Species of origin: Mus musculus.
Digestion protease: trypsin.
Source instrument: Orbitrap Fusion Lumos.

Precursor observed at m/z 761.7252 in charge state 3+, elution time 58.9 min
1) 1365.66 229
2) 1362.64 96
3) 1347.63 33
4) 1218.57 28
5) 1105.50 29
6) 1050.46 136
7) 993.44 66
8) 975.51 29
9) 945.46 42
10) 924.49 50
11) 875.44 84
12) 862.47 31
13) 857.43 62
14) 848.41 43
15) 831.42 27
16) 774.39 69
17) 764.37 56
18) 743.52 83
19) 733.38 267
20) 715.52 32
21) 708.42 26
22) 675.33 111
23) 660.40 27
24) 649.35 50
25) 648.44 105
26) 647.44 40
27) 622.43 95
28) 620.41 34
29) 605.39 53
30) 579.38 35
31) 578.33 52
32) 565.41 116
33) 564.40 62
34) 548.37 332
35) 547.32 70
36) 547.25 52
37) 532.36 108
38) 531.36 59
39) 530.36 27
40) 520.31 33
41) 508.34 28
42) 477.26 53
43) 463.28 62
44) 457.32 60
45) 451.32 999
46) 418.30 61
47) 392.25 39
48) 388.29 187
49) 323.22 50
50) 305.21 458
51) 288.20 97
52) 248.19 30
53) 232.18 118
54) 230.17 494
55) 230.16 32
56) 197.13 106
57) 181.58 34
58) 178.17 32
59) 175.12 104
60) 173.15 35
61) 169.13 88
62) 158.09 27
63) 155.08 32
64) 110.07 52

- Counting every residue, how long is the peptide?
  It has 16 residues.

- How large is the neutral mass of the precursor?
  The expression (m/z − 1.00728) × 3 evaluates to 2282.154 Da.

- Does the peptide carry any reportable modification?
  Yes, it has a TMTpro tag on the N-terminus and a TMTpro tag on K16.

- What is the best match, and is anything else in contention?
  [+304.2071]-SAGEDNDGPVLTDEQK[+304.2071]
Confidence in the match: very strong, 99%
Other contenders: none in contention

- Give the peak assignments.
  451.32	y1+
579.38	y2+
708.42	y3+
924.49	y5+
392.25	b1+
463.28	b2+
520.31	b3+
649.35	b4+
764.37	b5+
993.44	b7+
1050.46	b8+
305.21	whole tag